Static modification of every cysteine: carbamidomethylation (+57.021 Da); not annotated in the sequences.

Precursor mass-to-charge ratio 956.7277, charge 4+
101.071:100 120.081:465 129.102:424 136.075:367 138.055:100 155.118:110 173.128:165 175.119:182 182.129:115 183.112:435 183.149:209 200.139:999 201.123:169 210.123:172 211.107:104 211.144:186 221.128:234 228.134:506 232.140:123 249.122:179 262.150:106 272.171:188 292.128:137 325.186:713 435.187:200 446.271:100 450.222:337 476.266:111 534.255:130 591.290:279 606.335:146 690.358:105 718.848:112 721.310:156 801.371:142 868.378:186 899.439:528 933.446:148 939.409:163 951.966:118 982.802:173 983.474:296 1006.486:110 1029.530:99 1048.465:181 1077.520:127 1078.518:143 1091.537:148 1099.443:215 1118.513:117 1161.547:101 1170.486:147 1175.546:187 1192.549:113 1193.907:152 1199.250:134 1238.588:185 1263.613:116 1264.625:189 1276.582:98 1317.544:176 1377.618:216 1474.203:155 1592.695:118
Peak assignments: y8 (899.439), y8^2+ (450.222), y10 +FE (1175.546), y14 (1592.695), y27^3+ (982.802), y33^3+ (1199.250), b2 +QV (228.134), b3 +P (325.186), y1-H2O (129.102), b2-H2O (210.123), b2-NH3 (211.107), a1 (101.071), a2 (200.139), p-H2O^4+ (951.966), imm(F) (120.081)
Best hit: QVPLNPDLNQTKPGNFPSLAVSSNEFEPSNSHMVK picked at isotope +1
P(correct): 0.40
Also possible: QVPLNPDLNQTKPGN[Deamidated]FPSLAVSSNEFEPSNSHMVK (0.15)
Either deamidation, or the instrument picked a heavier isotope.
Precursor neutral mass: 3822.882 Da (M+1 peak)

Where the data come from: Biological source: Homo sapiens. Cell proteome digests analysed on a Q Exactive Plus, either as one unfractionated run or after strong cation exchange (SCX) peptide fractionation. Digestion enzyme: trypsin. Frag. method: HCD.